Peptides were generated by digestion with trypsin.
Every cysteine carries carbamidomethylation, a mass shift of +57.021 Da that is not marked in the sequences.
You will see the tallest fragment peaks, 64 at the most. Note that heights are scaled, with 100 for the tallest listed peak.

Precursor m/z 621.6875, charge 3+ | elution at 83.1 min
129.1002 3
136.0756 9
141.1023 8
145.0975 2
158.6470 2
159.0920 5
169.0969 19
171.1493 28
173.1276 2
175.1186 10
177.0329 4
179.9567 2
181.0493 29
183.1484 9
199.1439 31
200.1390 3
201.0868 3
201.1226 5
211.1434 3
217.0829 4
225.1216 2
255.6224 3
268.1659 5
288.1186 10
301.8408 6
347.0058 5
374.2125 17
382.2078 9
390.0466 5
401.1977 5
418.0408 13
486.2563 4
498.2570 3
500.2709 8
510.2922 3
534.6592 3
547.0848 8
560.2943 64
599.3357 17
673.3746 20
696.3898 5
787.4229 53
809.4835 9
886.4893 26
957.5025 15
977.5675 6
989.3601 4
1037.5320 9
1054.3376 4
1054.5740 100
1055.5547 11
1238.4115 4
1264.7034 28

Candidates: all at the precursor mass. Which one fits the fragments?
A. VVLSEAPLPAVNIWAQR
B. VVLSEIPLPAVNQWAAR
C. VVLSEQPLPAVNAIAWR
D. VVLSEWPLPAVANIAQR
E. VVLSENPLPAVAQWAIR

Selected: A, VVLSEAPLPAVNIWAQR. b and y ions matched: 13 for A, 2 for B, 2 for C, 3 for D and 3 for E.

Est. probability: 0.99
Fragment assignments: 141.1023 internal-AP-28, 159.0920 imm(W), 169.0969 internal-AP, 171.1493 a2, 173.1276 internal-LS-28, 175.1186 y1, 183.1484 internal-PL-28, 199.1439 b2, 201.0868 internal-EA, 201.1226 internal-LS, 211.1434 internal-PL, 217.0829 internal-SE, 268.1659 internal-PAV, 288.1186 internal-SEA, 374.2125 y3, 382.2078 internal-PAVN, 510.2922 b5-18, 560.2943 y4, 599.3357 b6, 673.3746 y5, 696.3898 b7, 787.4229 y6, 809.4835 b8, 886.4893 y7, 977.5675 b10, 1037.5320 y9-17, 1054.5740 y9, 1264.7034 y11